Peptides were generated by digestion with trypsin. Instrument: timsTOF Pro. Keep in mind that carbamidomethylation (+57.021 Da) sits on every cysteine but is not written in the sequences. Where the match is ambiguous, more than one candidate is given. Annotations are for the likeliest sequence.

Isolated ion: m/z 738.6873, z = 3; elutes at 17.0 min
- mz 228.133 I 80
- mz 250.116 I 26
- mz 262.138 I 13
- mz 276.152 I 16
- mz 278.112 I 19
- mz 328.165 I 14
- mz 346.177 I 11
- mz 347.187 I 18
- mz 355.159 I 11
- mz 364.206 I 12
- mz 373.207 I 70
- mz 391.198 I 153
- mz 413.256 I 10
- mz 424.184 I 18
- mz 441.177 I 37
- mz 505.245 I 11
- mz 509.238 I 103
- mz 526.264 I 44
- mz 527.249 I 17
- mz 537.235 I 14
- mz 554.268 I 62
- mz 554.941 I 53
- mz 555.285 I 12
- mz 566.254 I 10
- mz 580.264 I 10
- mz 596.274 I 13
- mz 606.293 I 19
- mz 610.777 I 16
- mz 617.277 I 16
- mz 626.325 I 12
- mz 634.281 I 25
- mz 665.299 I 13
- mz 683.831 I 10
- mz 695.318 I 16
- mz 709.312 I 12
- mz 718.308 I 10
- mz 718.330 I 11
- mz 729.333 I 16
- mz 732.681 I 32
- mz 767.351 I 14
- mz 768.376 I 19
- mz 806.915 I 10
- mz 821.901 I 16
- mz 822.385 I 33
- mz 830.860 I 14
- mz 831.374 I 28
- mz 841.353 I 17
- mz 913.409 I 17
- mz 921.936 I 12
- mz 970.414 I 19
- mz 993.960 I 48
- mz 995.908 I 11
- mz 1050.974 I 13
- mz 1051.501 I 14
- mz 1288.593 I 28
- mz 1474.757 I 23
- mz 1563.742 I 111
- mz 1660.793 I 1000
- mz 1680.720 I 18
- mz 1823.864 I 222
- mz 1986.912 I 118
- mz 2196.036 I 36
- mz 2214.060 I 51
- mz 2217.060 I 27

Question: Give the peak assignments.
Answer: b2 228.133, int NY-CO 250.116, y2 276.152, int NY 278.112, y3 373.207, b3 391.198, int YYP 424.184, int NYY 441.177, int YPPF 505.245, a4 526.264, b4-NH3 537.235, b4 554.268, y10(2+) 610.777, y5 617.277, b5-NH3 634.281, precursor-H2O(3+) 732.681, y14-H2O(2+) 821.901, y14-NH3(2+) 822.385, y7 841.353, y8 970.414, y16(2+) 993.960, y17(2+) 1050.974, y13 1563.742, y14 1660.793, y15 1823.864, y16 1986.912

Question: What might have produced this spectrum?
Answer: LNYYPPFVLHESHEDPEK
ID confidence: almost certain, 99%
Lower-ranked matches: none found

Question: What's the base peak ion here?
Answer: The m/z 1660.793 peak is y14, meaning the last 14 residues (PPFVLHESHEDPEK), charge 1+.

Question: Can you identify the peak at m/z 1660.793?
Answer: The signal at m/z 1660.793 corresponds to y14, namely the last 14 residues (PPFVLHESHEDPEK), charge 1+.

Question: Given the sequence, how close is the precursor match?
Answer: The theoretical value, m/z 738.6883, yields a relative error of -1.3 ppm.